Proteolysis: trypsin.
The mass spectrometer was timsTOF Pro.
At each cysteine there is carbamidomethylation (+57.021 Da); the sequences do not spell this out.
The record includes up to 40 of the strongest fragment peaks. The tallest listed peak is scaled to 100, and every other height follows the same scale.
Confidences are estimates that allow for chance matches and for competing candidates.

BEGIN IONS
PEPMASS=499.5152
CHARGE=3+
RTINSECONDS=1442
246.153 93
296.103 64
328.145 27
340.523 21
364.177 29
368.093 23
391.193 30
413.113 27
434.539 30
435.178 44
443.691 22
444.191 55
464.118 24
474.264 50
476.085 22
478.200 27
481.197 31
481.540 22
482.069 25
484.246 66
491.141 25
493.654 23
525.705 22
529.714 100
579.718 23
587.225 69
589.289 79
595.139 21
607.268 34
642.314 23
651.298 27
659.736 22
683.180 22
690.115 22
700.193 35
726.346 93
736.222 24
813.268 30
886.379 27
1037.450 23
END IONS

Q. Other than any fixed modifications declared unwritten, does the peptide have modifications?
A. None.

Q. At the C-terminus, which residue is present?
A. Arginine, i.e. R.

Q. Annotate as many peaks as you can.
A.
| m/z | ion |
|---|---|
| 246.153 | y2 |
| 296.103 | a2 |
| 435.178 | y7-NH3(2+) |
| 443.691 | y7(2+) |
| 474.264 | y4 |
| 481.197 | int(HDLD) |
| 529.714 | y9(2+) |
| 587.225 | y10(2+) |
| 589.289 | y5 |
| 726.346 | y6 |
| 886.379 | y7 |

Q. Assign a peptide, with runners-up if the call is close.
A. CYDGDCHDLDAR - 0.99

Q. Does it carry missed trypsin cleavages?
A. None.

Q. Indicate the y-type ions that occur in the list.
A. y2, y4, y5, y6, y7, y9 and y10.

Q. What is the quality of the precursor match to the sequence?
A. A theoretical m/z of 499.5225 puts the error at -14.6 ppm.